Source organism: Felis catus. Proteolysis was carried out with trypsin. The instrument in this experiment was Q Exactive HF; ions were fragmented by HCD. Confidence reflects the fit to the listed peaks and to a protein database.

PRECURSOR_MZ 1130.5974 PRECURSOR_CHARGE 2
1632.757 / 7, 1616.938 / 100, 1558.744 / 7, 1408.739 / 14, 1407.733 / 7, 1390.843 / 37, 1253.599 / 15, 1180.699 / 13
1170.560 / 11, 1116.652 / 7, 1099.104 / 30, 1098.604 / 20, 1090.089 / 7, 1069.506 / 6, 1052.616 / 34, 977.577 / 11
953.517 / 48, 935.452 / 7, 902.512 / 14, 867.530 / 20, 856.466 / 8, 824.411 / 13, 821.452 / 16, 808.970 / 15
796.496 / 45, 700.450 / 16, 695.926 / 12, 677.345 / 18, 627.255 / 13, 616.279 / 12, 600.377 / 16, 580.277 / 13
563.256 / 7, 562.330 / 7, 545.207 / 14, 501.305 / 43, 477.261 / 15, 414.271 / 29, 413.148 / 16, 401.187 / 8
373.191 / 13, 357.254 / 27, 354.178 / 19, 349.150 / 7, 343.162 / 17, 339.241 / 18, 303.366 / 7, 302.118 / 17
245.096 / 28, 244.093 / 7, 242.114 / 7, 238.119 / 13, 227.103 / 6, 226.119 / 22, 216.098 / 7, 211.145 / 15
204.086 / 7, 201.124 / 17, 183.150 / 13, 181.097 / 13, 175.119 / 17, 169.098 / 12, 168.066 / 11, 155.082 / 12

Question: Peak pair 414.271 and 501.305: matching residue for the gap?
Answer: The distance between the peaks is 87.034, which fits the residue mass of serine (S), 87.032.

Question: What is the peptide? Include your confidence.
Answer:
- DQGPM[Oxidation]VPEPLKGQAPVVSGPLK: 0.99

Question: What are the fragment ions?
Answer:
155.082 → int(GP)
169.098 → int(AP)
183.150 → int(PL-CO)
211.145 → int(PL)
216.098 → a2
227.103 → int(PE)
242.114 → int(SGP)
244.093 → b2
245.096 → int(PM[Oxidation])
302.118 → int(GPM[Oxidation])
339.241 → y3-H2O
354.178 → int(GQAP)
357.254 → y3
401.187 → int(GPM[Oxidation]V)
414.271 → y4
501.305 → y5
545.207 → b5
580.277 → b6-CH4SO
600.377 → y6
627.255 → b6-NH3
695.926 → y14++
796.496 → y8
808.970 → y16++
867.530 → y9
977.577 → y10-H2O
1052.616 → y11
1098.604 → precursor-CH4SO++
1099.104 → precursor-CH4SO++ iso1
1180.699 → y12
1390.843 → y14
1616.938 → y16
Another precursor seems to contribute: DLNSQADSLM[Oxidation]TSSAFDTSQVK [z=2] - b3 343.162, y6 677.345, y7 824.411, y11 1170.560